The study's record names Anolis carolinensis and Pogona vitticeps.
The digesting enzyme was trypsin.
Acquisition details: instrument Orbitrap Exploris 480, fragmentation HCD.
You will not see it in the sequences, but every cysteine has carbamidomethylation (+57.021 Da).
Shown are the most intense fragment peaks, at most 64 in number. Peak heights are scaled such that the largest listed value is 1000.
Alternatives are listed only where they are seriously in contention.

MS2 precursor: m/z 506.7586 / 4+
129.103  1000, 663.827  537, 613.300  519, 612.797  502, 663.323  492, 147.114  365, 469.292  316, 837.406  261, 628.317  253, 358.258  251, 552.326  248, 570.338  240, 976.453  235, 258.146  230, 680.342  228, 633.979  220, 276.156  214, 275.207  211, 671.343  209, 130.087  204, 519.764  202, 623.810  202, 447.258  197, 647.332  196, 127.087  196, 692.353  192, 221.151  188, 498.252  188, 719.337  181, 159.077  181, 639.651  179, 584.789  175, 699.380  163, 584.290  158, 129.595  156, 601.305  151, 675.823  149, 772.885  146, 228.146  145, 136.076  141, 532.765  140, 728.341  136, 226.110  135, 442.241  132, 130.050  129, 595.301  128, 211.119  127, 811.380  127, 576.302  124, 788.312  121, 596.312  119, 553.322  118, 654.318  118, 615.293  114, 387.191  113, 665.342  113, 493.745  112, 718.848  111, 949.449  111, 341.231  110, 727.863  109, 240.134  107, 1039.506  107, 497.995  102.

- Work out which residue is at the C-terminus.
  K (lysine).

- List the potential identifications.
  ARLQTETGEYSRQVEEK
How sure: 99%

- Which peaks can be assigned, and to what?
  129.103: y1-H2O
663.827: y11++ isotope
613.300: y10++ isotope
612.797: y10++
663.323: y11++
147.114: y1
469.292: b4
552.326: b5-H2O
570.338: b5
258.146: y2-H2O
276.156: y2
130.087: y1-NH3
519.764: y8++
719.337: y12-NH3++
584.789: y9++ isotope
699.380: b6
584.290: y9++
228.146: b2
136.076: imm. Y
211.119: b2-NH3
654.318: y11-H2O++
615.293: y5-NH3
387.191: y3-H2O
493.745: b9++
718.848: y12-H2O++
341.231: b3

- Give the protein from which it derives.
  Myosin-4-like (LOC110075058, A0ABM5FMB9, Pogona vitticeps), residues 1279 to 1295.

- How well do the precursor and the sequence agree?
  The error is +4.1 ppm relative to the theoretical m/z of 506.7565.

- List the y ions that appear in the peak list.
  y1, y2, y8, y9, y10 and y11.